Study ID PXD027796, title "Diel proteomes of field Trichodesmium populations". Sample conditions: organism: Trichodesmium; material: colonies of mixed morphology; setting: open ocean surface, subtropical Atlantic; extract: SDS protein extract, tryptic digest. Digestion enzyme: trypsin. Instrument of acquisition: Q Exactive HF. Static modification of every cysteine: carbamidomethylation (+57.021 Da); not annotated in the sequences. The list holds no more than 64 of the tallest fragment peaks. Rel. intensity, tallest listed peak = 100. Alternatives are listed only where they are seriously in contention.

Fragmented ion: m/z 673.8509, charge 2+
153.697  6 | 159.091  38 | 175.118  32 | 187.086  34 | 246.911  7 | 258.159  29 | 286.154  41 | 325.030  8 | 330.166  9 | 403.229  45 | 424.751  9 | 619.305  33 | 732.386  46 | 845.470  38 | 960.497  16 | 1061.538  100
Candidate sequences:
1. VWTDLLTDLDR	secure, 99%
Modified residues: none | Molecular formula: C60H95N15O20 | Calculated mass: 1345.6878 Da | Precursor error: -0.4 ppm | Matched intensity: 87% | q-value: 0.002 | Order not shown by the fragments: V1-W2, T7-D8, L9-D10
Assignments: [(159.091, "Imm-W"), (175.118, "y1+"), (258.159, "a2+"), (286.154, "b2+"), (330.166, "int TDL"), (403.229, "y3+"), (619.305, "y5+"), (732.386, "y6+"), (845.470, "y7+"), (960.497, "y8+"), (1061.538, "y9+")]